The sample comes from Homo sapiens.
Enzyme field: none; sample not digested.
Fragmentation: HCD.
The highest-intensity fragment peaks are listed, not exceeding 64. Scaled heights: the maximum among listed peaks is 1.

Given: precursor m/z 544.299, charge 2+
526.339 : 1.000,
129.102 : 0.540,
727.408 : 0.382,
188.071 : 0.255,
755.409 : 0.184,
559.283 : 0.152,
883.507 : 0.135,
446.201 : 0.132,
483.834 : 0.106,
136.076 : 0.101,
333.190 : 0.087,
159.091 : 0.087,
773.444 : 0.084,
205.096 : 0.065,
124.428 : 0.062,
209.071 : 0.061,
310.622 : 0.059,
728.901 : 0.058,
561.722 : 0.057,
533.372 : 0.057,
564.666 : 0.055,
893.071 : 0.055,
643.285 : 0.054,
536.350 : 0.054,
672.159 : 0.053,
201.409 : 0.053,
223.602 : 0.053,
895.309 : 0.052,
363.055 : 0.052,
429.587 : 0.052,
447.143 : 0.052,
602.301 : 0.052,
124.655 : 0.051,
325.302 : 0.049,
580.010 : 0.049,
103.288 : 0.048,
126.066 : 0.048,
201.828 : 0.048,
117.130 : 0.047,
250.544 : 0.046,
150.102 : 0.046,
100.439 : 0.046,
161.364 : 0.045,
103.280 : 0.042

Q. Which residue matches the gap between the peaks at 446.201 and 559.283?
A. Gap of 113.082 observed, consistent with residue mass 113.084 for leucine or isoleucine (L/I).

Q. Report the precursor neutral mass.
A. 1086.583 Da, where the mass equals 2 times (m/z − 1.00728).

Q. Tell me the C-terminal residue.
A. Tryptophan (W)

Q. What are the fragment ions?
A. 205.10 is y1 +W; 333.19 is y2 +K; 446.20 is b4; 223.60 is b4 2+; 559.28 is b5 +L; 755.41 is b7 +PV; 883.51 is b8 +K; 727.41 is a7; 159.09 is W immonium

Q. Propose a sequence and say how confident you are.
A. DSSRLPVKW, 0.98

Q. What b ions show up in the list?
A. b4, b5, b7 and b8.

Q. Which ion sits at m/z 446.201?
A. The signal at m/z 446.201 corresponds to b4, namely the first 4 residues (DSSR), charge 1+.

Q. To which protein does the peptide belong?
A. Megakaryocyte-associated tyrosine-protein kinase (MATK, P42679), residues 382 to 390.